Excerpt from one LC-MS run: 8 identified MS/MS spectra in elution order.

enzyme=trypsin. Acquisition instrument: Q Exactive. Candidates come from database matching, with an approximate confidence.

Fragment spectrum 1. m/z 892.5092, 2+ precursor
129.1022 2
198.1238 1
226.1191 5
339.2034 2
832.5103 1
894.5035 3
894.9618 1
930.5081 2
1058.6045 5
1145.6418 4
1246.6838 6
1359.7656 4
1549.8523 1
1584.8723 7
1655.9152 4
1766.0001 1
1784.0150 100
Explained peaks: 832.5103 -> y7, 1058.6045 -> y9, 1145.6418 -> y10, 1246.6838 -> y11, 1359.7656 -> y12, 1584.8723 -> y14, 1655.9152 -> y15, 129.1022 -> y1-H2O, 1784.0150 -> parent, 339.2034 -> internal PQL
Best hit: KAPQLTSPELMALTRK
ID confidence: probable
Modifications: none; Elemental formula: C78H138N22O23S; Intensity explained: 91%

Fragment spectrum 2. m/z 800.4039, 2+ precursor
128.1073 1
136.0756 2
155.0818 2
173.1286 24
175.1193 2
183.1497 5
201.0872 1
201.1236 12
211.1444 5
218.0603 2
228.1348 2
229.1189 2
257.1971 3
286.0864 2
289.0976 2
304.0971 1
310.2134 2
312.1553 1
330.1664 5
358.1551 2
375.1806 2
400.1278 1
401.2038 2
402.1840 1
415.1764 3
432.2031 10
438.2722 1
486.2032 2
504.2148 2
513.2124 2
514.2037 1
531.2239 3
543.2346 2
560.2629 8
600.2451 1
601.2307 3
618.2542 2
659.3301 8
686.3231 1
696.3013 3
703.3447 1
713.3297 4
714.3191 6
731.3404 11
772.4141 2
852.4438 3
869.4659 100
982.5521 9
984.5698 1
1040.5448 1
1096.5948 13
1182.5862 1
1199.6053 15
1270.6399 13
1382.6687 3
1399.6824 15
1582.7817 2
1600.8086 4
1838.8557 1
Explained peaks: 175.1193 -> y1, 375.1806 -> y3, 432.2031 -> y4, 560.2629 -> y5, 659.3301 -> y6, 772.4141 -> y7, 869.4659 -> y8, 982.5521 -> y9, 1096.5948 -> y10, 1199.6053 -> y11, 1270.6399 -> y12, 1399.6824 -> y13, 201.1236 -> b2, 330.1664 -> b3, 401.2038 -> b4, 504.2148 -> b5, 618.2542 -> b6, 731.3404 -> b7, 1040.5448 -> b10, 358.1551 -> y3-NH3, 415.1764 -> y4-NH3, 543.2346 -> y5-NH3, 852.4438 -> y8-NH3, 1182.5862 -> y11-NH3, 1382.6687 -> y13-NH3, 312.1553 -> b3-H2O, 486.2032 -> b5-H2O, 600.2451 -> b6-H2O, 601.2307 -> b6-NH3, 713.3297 -> b7-H2O, 714.3191 -> b7-NH3, 173.1286 -> a2, 703.3447 -> a7, 155.0818 -> internal GP, 183.1497 -> internal LP-CO, 201.0872 -> internal EA, 211.1444 -> internal LP, 218.0603 -> internal CN, 228.1348 -> internal NL, 229.1189 -> internal VE, 286.0864 -> internal EAC-H2O, 289.0976 -> internal ACN, 304.0971 -> internal EAC, 310.2134 -> internal PIV, 402.1840 -> internal ACNL, 438.2722 -> internal NLPI
Best hit: TVEACNLPIVQGPCR
ID confidence: confident
Modifications: none; Elemental formula: C67H114N20O21S2; Intensity explained: 93%

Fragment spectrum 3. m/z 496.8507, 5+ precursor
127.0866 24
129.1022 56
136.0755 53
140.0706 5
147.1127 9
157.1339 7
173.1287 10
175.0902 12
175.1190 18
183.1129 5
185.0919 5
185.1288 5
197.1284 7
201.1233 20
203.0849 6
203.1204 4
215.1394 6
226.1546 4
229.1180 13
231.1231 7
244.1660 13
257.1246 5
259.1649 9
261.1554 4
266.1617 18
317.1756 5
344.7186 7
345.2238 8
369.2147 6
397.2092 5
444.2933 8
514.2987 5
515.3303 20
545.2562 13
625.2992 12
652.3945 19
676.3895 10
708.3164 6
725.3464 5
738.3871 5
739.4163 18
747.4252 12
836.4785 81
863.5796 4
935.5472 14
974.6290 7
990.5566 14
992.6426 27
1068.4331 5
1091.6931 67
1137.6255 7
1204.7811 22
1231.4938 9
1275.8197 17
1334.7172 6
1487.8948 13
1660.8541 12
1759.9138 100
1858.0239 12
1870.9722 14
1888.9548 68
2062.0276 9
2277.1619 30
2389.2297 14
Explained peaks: 175.1190 -> y1, 345.2238 -> y3, 444.2933 -> y4, 515.3303 -> y5, 652.3945 -> y6, 739.4163 -> y7, 836.4785 -> y8, 935.5472 -> y9, 1137.6255 -> y11, 136.0755 -> imm(Y)
Best hit: KSVDNYQECYLAMVPSHAVVAR
ID confidence: probable
Modifications: none; Elemental formula: C108H170N30O33S2; Intensity explained: 24%

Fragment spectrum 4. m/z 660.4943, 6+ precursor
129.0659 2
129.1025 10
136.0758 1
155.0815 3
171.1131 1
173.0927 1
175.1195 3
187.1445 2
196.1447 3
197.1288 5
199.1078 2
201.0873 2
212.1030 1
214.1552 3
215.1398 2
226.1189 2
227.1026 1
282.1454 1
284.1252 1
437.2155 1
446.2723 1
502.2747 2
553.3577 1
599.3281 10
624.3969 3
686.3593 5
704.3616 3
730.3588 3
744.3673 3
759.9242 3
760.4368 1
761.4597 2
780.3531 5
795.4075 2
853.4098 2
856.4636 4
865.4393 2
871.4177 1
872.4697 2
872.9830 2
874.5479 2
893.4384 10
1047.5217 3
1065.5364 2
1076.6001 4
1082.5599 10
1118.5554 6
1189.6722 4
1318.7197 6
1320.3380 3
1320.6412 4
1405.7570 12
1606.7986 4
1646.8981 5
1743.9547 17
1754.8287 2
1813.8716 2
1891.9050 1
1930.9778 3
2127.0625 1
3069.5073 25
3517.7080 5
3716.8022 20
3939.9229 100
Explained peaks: 175.1195 -> y1, 502.2747 -> y4, 599.3281 -> y5, 686.3593 -> y6, 856.4636 -> y8, 1082.5599 -> y10, 1754.8287 -> y16, 1891.9050 -> y17, 3069.5073 -> y28, 3716.8022 -> y34, 1065.5364 -> y10-NH3, 1320.6412 -> y24-NH3^2+, 871.4177 -> b8-H2O, 214.1552 -> a2, 284.1252 -> internal PEG
Best hit: QIAECCKLPTTLELGHCIIHAENDDKPEGLSPNVNR
ID confidence: probable
Modifications: none; Elemental formula: C167H273N49O56S3; Intensity explained: 26%
Likely interfering peptide: AVEHLDDLPGALSELSDLHAHKLR (4+), giving 171.1131 -> b2, 437.2155 -> b4, 553.3577 -> y4, 624.3969 -> y5, 761.4597 -> y6, 780.3531 -> b7, 893.4384 -> b8, 1076.6001 -> y9, 1118.5554 -> b11, 1318.7197 -> y11, 1405.7570 -> y12, 1646.8981 -> y15, 1743.9547 -> y16

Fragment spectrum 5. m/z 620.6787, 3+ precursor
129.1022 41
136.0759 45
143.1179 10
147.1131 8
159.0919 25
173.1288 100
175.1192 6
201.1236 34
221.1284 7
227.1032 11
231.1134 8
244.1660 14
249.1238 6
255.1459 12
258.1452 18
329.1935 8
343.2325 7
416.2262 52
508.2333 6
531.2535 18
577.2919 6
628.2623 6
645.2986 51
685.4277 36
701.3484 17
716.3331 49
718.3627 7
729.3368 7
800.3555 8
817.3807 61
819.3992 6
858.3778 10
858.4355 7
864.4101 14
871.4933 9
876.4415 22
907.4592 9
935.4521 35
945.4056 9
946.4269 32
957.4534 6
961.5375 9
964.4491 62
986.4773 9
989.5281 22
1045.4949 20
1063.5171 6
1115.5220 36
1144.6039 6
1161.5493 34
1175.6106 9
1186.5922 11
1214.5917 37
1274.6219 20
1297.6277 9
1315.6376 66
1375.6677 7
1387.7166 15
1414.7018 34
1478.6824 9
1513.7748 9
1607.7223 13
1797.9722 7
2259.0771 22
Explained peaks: 147.1131 -> y1, 685.4277 -> y6, 871.4933 -> y7, 508.2333 -> b4, 718.3627 -> b6, 876.4415 -> b8, 989.5281 -> b9, 1175.6106 -> b10, 129.1022 -> y1-H2O, 343.2325 -> y3-H2O, 701.3484 -> b6-NH3, 858.4355 -> b8-H2O, 961.5375 -> a9, 159.0919 -> imm(W)
Best hit: RFTCPLTGLWPINTLK
ID confidence: probable
Modifications: none; Elemental formula: C87H138N22O21S; Intensity explained: 17%
Likely interfering peptide: SLGISPFHEFAEVVFTANDSGPR (4+), giving 175.1192 -> y1, 201.1236 -> b2, 258.1452 -> b3, 329.1935 -> y3, 416.2262 -> y4, 531.2535 -> y5, 645.2986 -> y6, 716.3331 -> y7, 817.3807 -> y8, 964.4491 -> y9, 1063.5171 -> y10, 1186.5922 -> b11, 1315.6376 -> b12, 1414.7018 -> b13, 1513.7748 -> b14

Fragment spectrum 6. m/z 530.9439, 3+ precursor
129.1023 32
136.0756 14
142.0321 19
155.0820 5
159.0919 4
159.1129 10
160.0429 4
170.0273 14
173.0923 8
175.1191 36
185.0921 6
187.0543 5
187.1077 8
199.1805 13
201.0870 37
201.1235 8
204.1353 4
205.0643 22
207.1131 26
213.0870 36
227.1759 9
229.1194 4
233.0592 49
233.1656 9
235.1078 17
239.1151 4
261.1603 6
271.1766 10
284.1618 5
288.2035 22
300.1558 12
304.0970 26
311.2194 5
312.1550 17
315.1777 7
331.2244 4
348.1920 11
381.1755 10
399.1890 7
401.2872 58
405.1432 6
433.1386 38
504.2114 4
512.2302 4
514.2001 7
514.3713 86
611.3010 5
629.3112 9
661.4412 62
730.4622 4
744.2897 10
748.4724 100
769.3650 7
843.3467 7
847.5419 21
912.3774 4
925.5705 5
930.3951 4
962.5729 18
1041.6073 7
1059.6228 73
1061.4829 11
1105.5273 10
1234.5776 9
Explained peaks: 175.1191 -> y1, 288.2035 -> y2, 401.2872 -> y3, 514.3713 -> y4, 661.4412 -> y5, 331.2244 -> y5^2+, 748.4724 -> y6, 847.5419 -> y7, 962.5729 -> y8, 1059.6228 -> y9, 233.0592 -> b2, 304.0970 -> b3, 433.1386 -> b4, 744.2897 -> b7, 930.3951 -> b9, 271.1766 -> y2-NH3, 730.4622 -> y6-H2O, 1041.6073 -> y9-H2O, 514.2001 -> b5-H2O, 912.3774 -> b9-H2O, 205.0643 -> a2, 405.1432 -> a4, 159.1129 -> internal VS-CO, 173.0923 -> internal EA-CO, 185.0921 -> internal PD-CO, 187.1077 -> internal VS, 199.1805 -> internal LL-CO, 201.0870 -> internal EA, 201.1235 -> internal EV-CO, 207.1131 -> internal SF-CO, 213.0870 -> internal PD, 227.1759 -> internal LL, 229.1194 -> internal EV, 233.1656 -> internal FL-CO, 235.1078 -> internal SF, 261.1603 -> internal FL, 300.1558 -> internal AEV, 312.1550 -> internal VPD, 348.1920 -> internal SFL, 399.1890 -> internal PDVS
Best hit: CEAEVPDVSFLLLR
ID confidence: confident
Modifications: none; Elemental formula: C71H115N17O22S; Intensity explained: 82%

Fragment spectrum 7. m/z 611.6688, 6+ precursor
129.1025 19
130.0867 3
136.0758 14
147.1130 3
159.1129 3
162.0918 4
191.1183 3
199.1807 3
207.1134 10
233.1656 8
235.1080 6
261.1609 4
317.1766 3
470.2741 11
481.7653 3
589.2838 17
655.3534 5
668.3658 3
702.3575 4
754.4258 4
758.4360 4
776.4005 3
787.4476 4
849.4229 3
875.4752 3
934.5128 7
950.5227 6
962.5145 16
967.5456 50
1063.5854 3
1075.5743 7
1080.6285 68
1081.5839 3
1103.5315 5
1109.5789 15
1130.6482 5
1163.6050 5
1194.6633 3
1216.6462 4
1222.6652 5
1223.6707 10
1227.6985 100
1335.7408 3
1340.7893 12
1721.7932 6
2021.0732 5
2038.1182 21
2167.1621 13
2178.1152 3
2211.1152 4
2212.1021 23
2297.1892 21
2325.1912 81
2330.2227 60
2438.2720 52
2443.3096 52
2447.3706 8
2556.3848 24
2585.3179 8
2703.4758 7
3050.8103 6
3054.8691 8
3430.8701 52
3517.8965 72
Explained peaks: 470.2741 -> y4, 655.3534 -> y6, 754.4258 -> y7, 967.5456 -> y9, 1080.6285 -> y10, 1227.6985 -> y11, 1340.7893 -> y12, 2038.1182 -> y18, 2167.1621 -> y19, 2330.2227 -> y20, 2443.3096 -> y21, 2556.3848 -> y22, 2703.4758 -> y23, 3430.8701 -> y29, 3517.8965 -> y30, 235.1080 -> b2, 702.3575 -> b6, 849.4229 -> b7, 962.5145 -> b8, 1109.5789 -> b9, 1222.6652 -> b10, 1335.7408 -> b11, 2212.1021 -> b18, 2325.1912 -> b19, 2438.2720 -> b20, 950.5227 -> y9-NH3, 2021.0732 -> y18-NH3, 1075.5743 -> y19-NH3^2+, 207.1134 -> a2, 934.5128 -> a8, 1081.5839 -> a9, 1194.6633 -> a10, 2297.1892 -> a19, 233.1656 -> internal FL-CO, 261.1609 -> internal FL, 136.0758 -> imm(Y)
Best hit: FSVDRPFLFLIYEHRTSCLLFLGRVANPTRP
ID confidence: confident
Modifications: none; Elemental formula: C171H262N46O42S; Intensity explained: 85%

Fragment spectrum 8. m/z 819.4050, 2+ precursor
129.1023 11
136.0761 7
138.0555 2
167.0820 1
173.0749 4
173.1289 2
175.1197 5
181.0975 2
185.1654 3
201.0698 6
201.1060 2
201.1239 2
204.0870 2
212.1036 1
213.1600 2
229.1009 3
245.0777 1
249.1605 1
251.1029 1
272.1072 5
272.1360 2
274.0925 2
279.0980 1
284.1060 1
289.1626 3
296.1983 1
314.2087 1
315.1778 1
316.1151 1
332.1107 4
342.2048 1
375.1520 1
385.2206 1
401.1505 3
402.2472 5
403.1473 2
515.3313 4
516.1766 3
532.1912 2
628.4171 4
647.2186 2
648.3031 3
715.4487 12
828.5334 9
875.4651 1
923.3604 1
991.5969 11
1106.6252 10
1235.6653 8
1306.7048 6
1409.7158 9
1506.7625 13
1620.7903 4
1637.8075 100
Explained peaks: 175.1197 -> y1, 289.1626 -> y2, 402.2472 -> y3, 515.3313 -> y4, 628.4171 -> y5, 715.4487 -> y6, 828.5334 -> y7, 991.5969 -> y8, 1106.6252 -> y9, 1235.6653 -> y10, 1306.7048 -> y11, 1409.7158 -> y12, 1506.7625 -> y13, 229.1009 -> b2, 332.1107 -> b3, 403.1473 -> b4, 532.1912 -> b5, 647.2186 -> b6, 923.3604 -> b8, 272.1360 -> y2-NH3, 385.2206 -> y3-NH3, 201.1060 -> a2, 375.1520 -> a4, 1637.8075 -> parent, 173.0749 -> internal PC-CO, 173.1289 -> internal LS-CO, 201.0698 -> internal PC, 201.1239 -> internal LS, 245.0777 -> internal ED, 251.1029 -> internal DY-CO, 272.1072 -> internal PCA, 279.0980 -> internal DY, 296.1983 -> internal LSL-H2O, 314.2087 -> internal LSL, 316.1151 -> internal AED, 401.1505 -> internal PCAE, 516.1766 -> internal PCAED, 136.0761 -> imm(Y)
Best hit: MPCAEDYLSLILNR
ID confidence: confident
Modifications: none; Elemental formula: C71H116N18O22S2; Intensity explained: 88%